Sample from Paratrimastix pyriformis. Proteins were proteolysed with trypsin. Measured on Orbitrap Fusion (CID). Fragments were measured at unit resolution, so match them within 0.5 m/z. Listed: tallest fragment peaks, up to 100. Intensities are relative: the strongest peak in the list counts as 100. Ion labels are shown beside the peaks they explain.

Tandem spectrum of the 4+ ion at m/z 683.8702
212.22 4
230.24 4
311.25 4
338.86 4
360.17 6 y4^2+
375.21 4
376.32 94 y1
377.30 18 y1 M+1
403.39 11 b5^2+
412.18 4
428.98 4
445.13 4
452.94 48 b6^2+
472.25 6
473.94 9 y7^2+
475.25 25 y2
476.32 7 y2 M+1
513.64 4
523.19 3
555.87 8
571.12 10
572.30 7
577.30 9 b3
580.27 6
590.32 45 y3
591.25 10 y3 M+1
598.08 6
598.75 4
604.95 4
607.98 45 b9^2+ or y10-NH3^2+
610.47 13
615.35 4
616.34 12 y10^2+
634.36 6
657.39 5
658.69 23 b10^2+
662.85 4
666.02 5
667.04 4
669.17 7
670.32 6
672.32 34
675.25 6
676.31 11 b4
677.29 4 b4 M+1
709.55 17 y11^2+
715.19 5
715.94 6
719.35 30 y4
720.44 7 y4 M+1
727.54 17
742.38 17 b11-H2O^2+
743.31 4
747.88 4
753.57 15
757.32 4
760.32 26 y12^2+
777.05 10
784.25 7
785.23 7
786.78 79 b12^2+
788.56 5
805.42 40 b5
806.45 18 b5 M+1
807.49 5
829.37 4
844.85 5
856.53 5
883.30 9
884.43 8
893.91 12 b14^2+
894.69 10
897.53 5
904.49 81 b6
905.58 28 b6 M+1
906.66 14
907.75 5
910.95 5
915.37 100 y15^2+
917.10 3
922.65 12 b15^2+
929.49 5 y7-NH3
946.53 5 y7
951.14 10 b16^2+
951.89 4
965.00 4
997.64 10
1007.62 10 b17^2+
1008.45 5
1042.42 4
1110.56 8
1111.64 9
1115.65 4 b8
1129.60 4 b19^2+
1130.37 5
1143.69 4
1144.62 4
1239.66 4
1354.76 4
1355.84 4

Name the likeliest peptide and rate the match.
#1 (tmt)-EFAVEVPNVTWADVGGLEDVK(tmt), probability 99%

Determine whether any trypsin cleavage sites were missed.
The peptide contains none.

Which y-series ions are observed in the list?
y1, y2, y3, y4, y7, y10, y11, y12 and y15.